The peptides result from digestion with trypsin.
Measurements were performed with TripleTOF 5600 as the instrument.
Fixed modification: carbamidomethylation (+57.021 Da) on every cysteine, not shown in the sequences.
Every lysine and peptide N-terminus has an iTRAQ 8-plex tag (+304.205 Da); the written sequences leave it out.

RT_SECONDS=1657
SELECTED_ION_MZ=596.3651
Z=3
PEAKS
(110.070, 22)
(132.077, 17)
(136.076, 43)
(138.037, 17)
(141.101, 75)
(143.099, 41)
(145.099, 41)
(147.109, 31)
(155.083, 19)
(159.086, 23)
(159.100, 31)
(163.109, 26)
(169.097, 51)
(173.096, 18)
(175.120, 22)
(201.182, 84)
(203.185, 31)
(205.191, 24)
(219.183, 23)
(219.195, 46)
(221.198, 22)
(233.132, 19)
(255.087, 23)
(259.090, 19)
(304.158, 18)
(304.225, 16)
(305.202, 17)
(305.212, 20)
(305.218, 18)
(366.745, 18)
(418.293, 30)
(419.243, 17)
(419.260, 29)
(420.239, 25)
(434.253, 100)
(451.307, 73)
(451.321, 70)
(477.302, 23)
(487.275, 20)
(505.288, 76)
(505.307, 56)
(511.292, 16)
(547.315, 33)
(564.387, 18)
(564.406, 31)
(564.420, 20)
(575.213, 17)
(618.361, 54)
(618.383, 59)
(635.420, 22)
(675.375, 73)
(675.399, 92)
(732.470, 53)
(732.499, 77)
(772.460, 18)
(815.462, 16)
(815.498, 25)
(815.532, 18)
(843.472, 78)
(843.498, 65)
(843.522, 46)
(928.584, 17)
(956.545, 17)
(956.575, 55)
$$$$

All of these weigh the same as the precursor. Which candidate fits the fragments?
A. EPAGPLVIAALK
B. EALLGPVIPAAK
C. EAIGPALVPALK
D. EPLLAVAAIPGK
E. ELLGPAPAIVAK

Answer: C
The number of matched b and y ions is 3 for A, 4 for B, 11 for C, 2 for D and 2 for E.

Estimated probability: 99%
Interpreted peaks:
- whole tag, 305.21
- y4 2+, 366.75
- b1, 434.25
- y1, 451.32
- a2, 477.30
- b2-H2O, 487.28
- b2, 505.29
- y2, 564.41
- b3, 618.38
- b4, 675.40
- y4, 732.50
- b5, 772.46
- a6, 815.50
- b6, 843.50
- a7, 928.58
- b7, 956.58